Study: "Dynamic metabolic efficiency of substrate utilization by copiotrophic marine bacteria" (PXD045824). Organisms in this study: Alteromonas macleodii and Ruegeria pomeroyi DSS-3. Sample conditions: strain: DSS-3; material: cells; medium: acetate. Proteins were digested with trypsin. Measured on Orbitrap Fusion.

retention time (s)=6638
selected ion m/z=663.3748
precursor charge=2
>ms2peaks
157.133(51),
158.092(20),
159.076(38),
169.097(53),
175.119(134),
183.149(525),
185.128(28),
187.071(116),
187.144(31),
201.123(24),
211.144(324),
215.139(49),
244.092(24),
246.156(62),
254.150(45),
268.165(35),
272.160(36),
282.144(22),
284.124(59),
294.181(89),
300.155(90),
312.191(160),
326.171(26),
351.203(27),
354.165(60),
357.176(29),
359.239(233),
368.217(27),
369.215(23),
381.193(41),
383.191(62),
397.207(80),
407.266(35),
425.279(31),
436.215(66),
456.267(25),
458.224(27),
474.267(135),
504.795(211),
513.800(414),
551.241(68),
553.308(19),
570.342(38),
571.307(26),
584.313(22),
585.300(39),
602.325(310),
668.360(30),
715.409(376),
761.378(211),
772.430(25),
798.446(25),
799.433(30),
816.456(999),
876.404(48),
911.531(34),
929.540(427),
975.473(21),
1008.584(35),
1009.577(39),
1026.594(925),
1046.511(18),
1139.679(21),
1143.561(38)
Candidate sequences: {"ADLPLTLQDLAR": "99%"}
Mods: none; Molecular formula: C58H100N16O19; Calculated mass: 1324.7351 Da; Precursor error: -0.0 ppm; Intensity explained: 85%; Cleavages seen: 10 of 11; From protein: Inositol-1-monophosphatase (SPO3012, Q5LP40)
What each peak is: 158.092 -> y1-NH3, 159.076 -> a2, 175.119 -> y1, 183.149 -> internal-LP-CO, 187.071 -> b2, 187.144 -> internal-LT-CO, 211.144 -> internal-LP, 215.139 -> internal-LT, 244.092 -> internal-QD, 246.156 -> y2, 272.160 -> a3, 282.144 -> b3-H2O, 294.181 -> internal-PLT-H2O, 300.155 -> b3, 312.191 -> internal-PLT, 326.171 -> internal-DLP, 357.176 -> internal-LQD, 359.239 -> y3, 369.215 -> a4, 397.207 -> b4, 425.279 -> internal-LPLT, 456.267 -> y8-H2O^2, 458.224 -> internal-TLQD, 474.267 -> y4, 504.795 -> y9-H2O^2, 513.800 -> y9^2, 570.342 -> y10^2, 584.313 -> y5-H2O, 585.300 -> y5-NH3, 602.325 -> y5, 668.360 -> internal-PLTLQD, 715.409 -> y6, 798.446 -> y7-H2O, 799.433 -> y7-NH3, 816.456 -> y7, 911.531 -> y8-H2O, 929.540 -> y8, 1008.584 -> y9-H2O, 1026.594 -> y9, 1139.679 -> y10
Likely co-fragmented peptide: AISELGIYPAVDPLDSSSR, 3+, precursor 664.01. Ions: 185.128 -> b2, 436.215 -> y4, 551.241 -> y5, 571.307 -> b6, 761.378 -> y7, 876.404 -> y8, 975.473 -> y9, 1046.511 -> y10, 1143.561 -> y11